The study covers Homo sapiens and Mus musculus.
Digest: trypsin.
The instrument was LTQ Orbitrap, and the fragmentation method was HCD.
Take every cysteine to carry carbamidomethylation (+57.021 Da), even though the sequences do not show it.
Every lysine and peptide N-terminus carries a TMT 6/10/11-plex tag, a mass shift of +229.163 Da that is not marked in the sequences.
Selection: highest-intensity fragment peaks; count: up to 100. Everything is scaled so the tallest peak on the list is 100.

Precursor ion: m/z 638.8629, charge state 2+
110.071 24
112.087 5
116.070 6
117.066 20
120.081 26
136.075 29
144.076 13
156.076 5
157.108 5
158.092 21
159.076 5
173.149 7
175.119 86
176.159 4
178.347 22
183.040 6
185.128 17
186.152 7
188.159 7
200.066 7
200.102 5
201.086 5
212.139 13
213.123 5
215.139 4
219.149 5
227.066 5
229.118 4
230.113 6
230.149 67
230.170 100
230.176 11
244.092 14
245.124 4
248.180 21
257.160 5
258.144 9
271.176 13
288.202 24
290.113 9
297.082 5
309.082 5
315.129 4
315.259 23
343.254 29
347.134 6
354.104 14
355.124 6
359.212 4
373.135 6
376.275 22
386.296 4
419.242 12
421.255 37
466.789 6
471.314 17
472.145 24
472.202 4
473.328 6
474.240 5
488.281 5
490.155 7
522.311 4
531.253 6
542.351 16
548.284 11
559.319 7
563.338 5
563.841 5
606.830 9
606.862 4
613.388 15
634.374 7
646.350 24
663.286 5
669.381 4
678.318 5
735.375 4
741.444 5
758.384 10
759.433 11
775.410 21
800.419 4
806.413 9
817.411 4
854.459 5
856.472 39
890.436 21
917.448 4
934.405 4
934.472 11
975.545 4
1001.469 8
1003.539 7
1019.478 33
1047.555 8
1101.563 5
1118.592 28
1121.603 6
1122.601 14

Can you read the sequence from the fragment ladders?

Precursor m/z 638.8629, charge 2+, neutral mass 1275.711 Da.

y ions, from the C-terminus, starting at water plus a proton (19.018):
y1 175.119: +156.101 = R
y3 421.255: +246.136 = a gap (could be F + V, in either order)
y ion 735.375: +314.120 = a gap (could be Q + W, in either order)
y ion 806.413: +71.038 = A
y ion 934.472: +128.059 = Q
Spacing between the final y ion and MH+: 342.25 = L/I with the terminal +229.16

b ladder (N-terminus first), start = proton (1.007):
b1 343.254: +342.247 = L/I with the terminal +229.16
b2 471.314: +128.060 = Q
b3 542.351: +71.037 = A
b4 613.388: +71.037 = A
b5 741.444: +128.056 = Q
b6 856.472: +115.028 = D
b7 1003.539: +147.067 = F
From the last b ion up to MH+ less water: 255.17 = a gap (could be R + V, in either order)

Given the precursor mass, the b ion at 1003.539 and the y ion at 175.119 break bonds that are 99.07 apart: V

The spectrum is assigned to LQAAQDFVR, calculated mass 1275.714 Da. The mass differences alone cannot distinguish L from I.

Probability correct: 0.99
Annotation:
  175.119 y1
  421.255 y3
  735.375 y6
  806.413 y7
  934.472 y8
  343.254 b1
  471.314 b2
  542.351 b3
  613.388 b4
  741.444 b5
  856.472 b6
  1003.539 b7
  157.108 y1-H2O
  158.092 y1-NH3
  257.160 y2-NH3
  917.448 y8-NH3
  315.259 a1
  975.545 a7
  315.129 internal-AQD
  112.087 Imm-R-NH3
  120.081 Imm-F
  230.170 intact tag